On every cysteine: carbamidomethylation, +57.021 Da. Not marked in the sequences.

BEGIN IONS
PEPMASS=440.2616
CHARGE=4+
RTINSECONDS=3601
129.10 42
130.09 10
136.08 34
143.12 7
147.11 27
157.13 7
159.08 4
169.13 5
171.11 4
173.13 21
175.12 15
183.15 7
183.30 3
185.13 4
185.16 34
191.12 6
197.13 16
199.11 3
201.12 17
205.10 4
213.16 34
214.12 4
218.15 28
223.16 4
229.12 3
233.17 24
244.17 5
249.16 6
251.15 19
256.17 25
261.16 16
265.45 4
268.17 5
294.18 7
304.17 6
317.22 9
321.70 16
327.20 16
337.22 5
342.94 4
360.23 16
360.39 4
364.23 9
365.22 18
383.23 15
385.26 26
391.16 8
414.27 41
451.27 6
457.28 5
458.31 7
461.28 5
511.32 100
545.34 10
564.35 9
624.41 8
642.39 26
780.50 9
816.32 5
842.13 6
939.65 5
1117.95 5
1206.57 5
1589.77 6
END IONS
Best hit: VIFLTADAFGVLPPVAK
Confidence: 99%
Next best: none in contention
Mods: none
Molecular formula: C86H136N18O21
Precursor mass error: +2.6 ppm
Cleavages seen: 9 of 16
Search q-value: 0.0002
Protein match: Phosphoenolpyruvate carboxykinase (ATP) (pckA, B6EGP7)
Protein positions: 357-373
Protein's organism: Aliivibrio salmonicida
Precursor neutral mass: 1757.017 Da
Order not fixed by the main ion series: V1-I2, L4-F9, G10-V11
Assigned peaks: 147.11 y1 | 218.15 y2 | 317.22 y3 | 414.27 y4 | 511.32 y5 | 256.17 y5(2+) | 624.41 y6 | 780.50 y8 | 213.16 b2 | 360.23 b3 | 129.10 y1-H2O | 130.09 y1-NH3 | 201.12 y2-NH3 | 185.16 a2 | 143.12 int VA-CO | 169.13 int PV-CO | 171.11 int VA | 197.13 int PV | 205.10 int FG | 233.17 int IF-CO | 261.16 int IF | 268.17 int PVA | 294.18 int PPV | 304.17 int FGV | 365.22 int PPVA | 391.16 int DAFG

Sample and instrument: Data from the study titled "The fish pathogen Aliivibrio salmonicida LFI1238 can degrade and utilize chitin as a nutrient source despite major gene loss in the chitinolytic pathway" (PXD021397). The biological source of the sample is Aliivibrio salmonicida LFI1238. Sample conditions: strain: LFI1238; medium: minimal medium with 1% beta-chitin as sole carbon source; time: mid-exponential phase. The peptides come from proteins digested with trypsin. MS2 spectra: HCD, acquired on Q Exactive.